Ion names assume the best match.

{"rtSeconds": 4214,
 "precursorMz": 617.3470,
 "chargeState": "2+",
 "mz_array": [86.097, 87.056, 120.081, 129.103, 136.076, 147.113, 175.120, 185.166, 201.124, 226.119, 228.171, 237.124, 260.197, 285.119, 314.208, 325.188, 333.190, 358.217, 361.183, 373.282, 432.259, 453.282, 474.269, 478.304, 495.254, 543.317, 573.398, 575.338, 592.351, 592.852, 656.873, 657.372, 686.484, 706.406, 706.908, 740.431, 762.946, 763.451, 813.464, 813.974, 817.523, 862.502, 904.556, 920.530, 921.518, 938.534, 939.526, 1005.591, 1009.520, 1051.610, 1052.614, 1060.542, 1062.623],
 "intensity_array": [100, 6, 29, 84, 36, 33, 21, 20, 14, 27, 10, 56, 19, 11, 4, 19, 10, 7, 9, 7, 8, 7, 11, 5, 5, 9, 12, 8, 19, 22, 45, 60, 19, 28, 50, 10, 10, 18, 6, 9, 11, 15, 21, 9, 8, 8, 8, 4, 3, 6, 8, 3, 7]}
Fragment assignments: 147.113 -> y(1) +K; 260.197 -> y(2) +I; 373.282 -> y(3) +I; 573.398 -> y(5) +SL; 686.484 -> y(6) +I; 817.523 -> y(7) +M; 904.556 -> y(8) +S; 1062.623 -> y(10) +GT; 129.103 -> y(1)-H2O; 314.208 -> internal-ISL; 86.097 -> immonium L/I; 87.056 -> immonium N
Best hit: GNGTSMISLIIK (99%)
Calculated mass: 1232.6799 Da
Mass error: -0.3 ppm
Bonds covered: 8 of 11
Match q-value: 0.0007
Taxon: Plasmodium falciparum
Stretches of unproven order: G1-N2, G3-T4, S8-L9

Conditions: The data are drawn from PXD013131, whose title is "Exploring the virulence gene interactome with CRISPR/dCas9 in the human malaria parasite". Source organism: Plasmodium falciparum 3D7. Experimental condition: strain: 3D7. Proteins were subjected to digestion with trypsin. Tandem mass spectra were obtained on Q Exactive HF-X by means of HCD fragmentation.